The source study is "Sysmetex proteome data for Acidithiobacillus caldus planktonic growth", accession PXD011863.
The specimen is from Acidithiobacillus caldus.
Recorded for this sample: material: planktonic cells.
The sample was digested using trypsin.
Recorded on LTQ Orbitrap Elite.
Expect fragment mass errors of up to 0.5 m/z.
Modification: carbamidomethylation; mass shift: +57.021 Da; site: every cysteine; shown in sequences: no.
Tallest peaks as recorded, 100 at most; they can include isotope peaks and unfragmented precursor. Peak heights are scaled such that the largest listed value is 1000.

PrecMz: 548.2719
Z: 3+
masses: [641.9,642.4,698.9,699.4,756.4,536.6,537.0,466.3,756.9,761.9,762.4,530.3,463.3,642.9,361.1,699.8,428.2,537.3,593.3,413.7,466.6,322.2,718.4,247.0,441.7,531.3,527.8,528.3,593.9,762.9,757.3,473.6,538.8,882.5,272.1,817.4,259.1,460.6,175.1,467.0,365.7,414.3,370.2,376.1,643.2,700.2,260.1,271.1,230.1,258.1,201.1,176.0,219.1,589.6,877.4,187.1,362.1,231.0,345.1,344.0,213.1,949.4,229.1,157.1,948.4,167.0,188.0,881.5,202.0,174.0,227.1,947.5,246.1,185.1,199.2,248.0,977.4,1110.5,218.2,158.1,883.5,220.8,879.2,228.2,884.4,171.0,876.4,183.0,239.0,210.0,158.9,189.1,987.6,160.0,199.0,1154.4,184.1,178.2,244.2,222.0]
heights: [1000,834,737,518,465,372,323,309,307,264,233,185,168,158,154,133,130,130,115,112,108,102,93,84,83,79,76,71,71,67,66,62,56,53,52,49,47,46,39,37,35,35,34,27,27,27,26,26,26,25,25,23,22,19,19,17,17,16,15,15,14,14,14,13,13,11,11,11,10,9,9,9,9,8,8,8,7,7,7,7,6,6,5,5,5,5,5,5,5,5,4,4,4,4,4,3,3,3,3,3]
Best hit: MDNPMEVSPIRTPR
Estimated probability: 0.99
Chemical formula: C68H115N21O22S2
Bond coverage: 11 of 13
Protein's organism: Acidithiobacillus caldus
Order not fixed by the main ion series: I10-T12
Peak labels: 641.9 y11²⁺ | 642.4 y5 | 698.9 y12²⁺ | 756.4 y13²⁺ | 466.3 y12³⁺ | 463.3 y8²⁺ | 361.1 b3 | 428.2 y11³⁺ | 593.3 y10²⁺ | 413.7 y7²⁺ | 322.2 y5²⁺ | 718.4 b6 | 247.0 b2 | 527.8 y9²⁺ | 272.1 y2 | 817.4 b7 | 175.1 y1 | 370.2 y6²⁺ | 219.1 a2 | 362.1 b3 isotope